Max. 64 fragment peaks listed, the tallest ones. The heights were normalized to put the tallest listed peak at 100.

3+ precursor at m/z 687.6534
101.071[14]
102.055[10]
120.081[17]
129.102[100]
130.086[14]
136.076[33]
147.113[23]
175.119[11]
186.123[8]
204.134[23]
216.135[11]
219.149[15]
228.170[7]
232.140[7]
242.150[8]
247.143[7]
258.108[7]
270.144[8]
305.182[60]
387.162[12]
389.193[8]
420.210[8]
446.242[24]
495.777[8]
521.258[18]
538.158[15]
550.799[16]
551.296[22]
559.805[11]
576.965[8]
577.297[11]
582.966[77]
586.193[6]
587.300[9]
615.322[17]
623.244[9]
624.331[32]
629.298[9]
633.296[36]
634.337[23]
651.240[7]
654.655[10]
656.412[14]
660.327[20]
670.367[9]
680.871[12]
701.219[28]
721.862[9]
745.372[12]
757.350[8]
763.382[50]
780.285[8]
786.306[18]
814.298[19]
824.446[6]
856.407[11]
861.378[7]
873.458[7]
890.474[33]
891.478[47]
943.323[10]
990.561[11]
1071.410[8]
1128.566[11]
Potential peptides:
1) YC(triox)RDDIEQVKELTDTGK 0.85
2) other 0.15
Mods: trioxidation on C2; Formula: C84H137N23O35S; Monoisotopic mass: 2059.9368 Da; Matched intensity: 73%; Precursor neutral mass: 2059.938 Da; Stretches of unproven order: R3-D4
Ion assignments: Q immonium at 101.071; E immonium at 102.055; y1-18 at 129.102; y1-17 at 130.086; Y immonium at 136.076; y1 at 147.113; y2-18 at 186.123; y2 at 204.134; int. VK at 228.170; int. EQ at 258.108; y3 at 305.182; int. RDD at 387.162; y4 at 420.210; y8^2 at 446.242; y9^2 at 495.777; y5 at 521.258; int. C(triox)RDD at 538.158; y10-18^2 at 550.799; y10-17^2 at 551.296; y10^2 at 559.805; y15^3 at 582.966; b4 at 586.193; y11-18^2 at 615.322; y11^2 at 624.331; y16^3 at 633.296; y6 at 634.337; y12^2 at 680.871; b5 at 701.219; y7-18 at 745.372; y7 at 763.382; a6 at 786.306; b6 at 814.298; y8-18 at 873.458; y8 at 891.478; b8 at 1071.410

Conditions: Source organism: Mus musculus. Sample details: genotype: wild type; material: spleen; extract: integral membrane fraction (carbonate-extracted); time: adult. Enzyme used for proteolysis: trypsin.